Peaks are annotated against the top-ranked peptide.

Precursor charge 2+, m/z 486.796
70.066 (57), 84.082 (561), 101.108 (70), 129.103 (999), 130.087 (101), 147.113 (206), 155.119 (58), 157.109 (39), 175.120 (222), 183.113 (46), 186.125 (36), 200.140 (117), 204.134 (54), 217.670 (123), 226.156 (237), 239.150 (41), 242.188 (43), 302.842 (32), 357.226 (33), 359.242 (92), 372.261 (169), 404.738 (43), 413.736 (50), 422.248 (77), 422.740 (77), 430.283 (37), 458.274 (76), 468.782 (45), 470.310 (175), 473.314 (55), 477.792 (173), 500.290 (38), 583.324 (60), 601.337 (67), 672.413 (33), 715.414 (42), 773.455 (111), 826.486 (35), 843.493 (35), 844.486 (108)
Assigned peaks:
* 147.113 = y1
* 372.261 = y3
* 473.314 = y4
* 672.413 = y7
* 773.455 = y8
* 844.486 = y9
* 422.740 = y9^2
* 200.140 = b2
* 500.290 = b6
* 601.337 = b7
* 826.486 = b9
* 413.736 = b9^2
* 129.103 = y1-18
* 130.087 = y1-17
* 183.113 = b2-17
* 583.324 = b7-18
* 404.738 = b9-18^2
* 101.108 = a1
* 477.792 = p-18^2
* 70.066 = Imm-P
* 84.082 = Imm-K-17
Shortlist:
  KATGAATPKK [very strong, 99%]
Observed mass: 971.577 Da
Stretches of unproven order: G4-A6, P8-K9

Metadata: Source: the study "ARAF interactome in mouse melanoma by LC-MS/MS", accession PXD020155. Species of origin: Mus musculus. Sample details: strain: NRAS-mutated mouse melanoma cells; material: cultured melanoma cells; medium: HAM F-12 with 10% fetal bovine serum; extract: anti-ARAF immunoprecipitation, on-bead tryptic digest. The peptides come from proteins digested with trypsin. Peptides were fragmented with HCD and the spectra were recorded on Q Exactive HF-X.